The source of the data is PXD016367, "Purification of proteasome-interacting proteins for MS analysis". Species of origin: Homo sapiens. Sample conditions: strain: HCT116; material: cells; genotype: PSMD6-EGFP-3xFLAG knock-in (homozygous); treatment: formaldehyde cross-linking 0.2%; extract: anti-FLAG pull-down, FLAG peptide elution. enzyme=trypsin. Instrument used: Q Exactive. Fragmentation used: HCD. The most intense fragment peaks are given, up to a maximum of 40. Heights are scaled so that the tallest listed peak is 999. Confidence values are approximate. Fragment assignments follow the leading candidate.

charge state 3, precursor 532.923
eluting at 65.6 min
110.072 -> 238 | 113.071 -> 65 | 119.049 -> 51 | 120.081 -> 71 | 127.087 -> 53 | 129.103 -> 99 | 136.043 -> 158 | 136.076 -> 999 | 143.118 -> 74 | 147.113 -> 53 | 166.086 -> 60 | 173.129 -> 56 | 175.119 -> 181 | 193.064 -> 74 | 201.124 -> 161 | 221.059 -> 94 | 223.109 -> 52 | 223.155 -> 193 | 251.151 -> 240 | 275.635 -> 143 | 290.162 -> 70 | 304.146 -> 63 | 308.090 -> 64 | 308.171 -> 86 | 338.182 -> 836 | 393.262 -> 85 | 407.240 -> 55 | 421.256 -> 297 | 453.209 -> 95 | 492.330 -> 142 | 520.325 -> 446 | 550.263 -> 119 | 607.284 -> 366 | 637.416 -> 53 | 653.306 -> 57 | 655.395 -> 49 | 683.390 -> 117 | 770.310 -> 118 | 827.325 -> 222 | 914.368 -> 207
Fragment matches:
110.072  imm H
136.076  imm Y
175.119  y1
193.064  int. GM[Dioxidation]-CO
221.059  int. GM[Dioxidation]
223.155  a2
251.151  b2
275.635  y4 2+
290.162  b3-H2O
304.146  y5 2+
308.090  int. SGM[Dioxidation]
308.171  b3
338.182  y2
393.262  a4
421.256  b4
453.209  y3
492.330  a5
520.325  b5
550.263  y4
607.284  y5
655.395  a6
683.390  b6
770.310  y6
914.368  y8
Rank 1: HIGLVYSGM[Dioxidation]GPDYR, probability 90%
Chemical formula: C70H105N19O22S; Intensity explained: 80%; From protein: Proteasome subunit alpha type-2 (PSMA2, P25787); Species: Homo sapiens; Stretches of unproven order: H1-I2, S7-G8